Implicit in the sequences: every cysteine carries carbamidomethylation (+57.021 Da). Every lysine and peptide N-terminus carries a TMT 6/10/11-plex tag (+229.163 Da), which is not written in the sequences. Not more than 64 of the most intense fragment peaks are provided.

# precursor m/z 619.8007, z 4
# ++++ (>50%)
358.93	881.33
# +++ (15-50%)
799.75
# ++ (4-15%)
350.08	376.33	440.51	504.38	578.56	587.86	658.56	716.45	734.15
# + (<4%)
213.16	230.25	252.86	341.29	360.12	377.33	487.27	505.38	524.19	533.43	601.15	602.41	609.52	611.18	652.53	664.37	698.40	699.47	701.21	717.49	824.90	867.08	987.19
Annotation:
m/z 350.08: y4-H2O++
m/z 358.93: y4++
m/z 376.33: y1+
m/z 377.33: y1+ isotope
m/z 440.51: y5++
m/z 487.27: y2-NH3+
m/z 504.38: y2+
m/z 505.38: y2+ isotope
m/z 533.43: b10+++
m/z 716.45: y4+
m/z 717.49: y4+ isotope
m/z 734.15: b9++
m/z 799.75: b10++
m/z 881.33: b11++
m/z 987.19: b13++
Call: HYNYPHDFYMYPDQK
Confidence: 0.99
Next best: -
Mods: only the fixed ones
Elemental formula: C111[13C]8H160N24[15N]2O30S
Mass error: +0.5 ppm
Bonds covered: 5 of 14
From protein: Palmitoyltransferase (PAPYR_3631, A0ABQ8UM32)
Precursor neutral mass: 2475.174 Da
Residues whose order the peaks leave open: H1-Y9, P12-D13

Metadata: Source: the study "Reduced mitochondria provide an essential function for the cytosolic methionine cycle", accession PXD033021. Sample species: Paratrimastix pyriformis. Sample details: material: cells; tmt channels: differential centrifugation subcellular fractions (LOPIT). Cleaved with trypsin. Mass spectrometer Orbitrap Fusion, fragmentation CID. Fragment masses are of low resolution, good to about 0.5 m/z.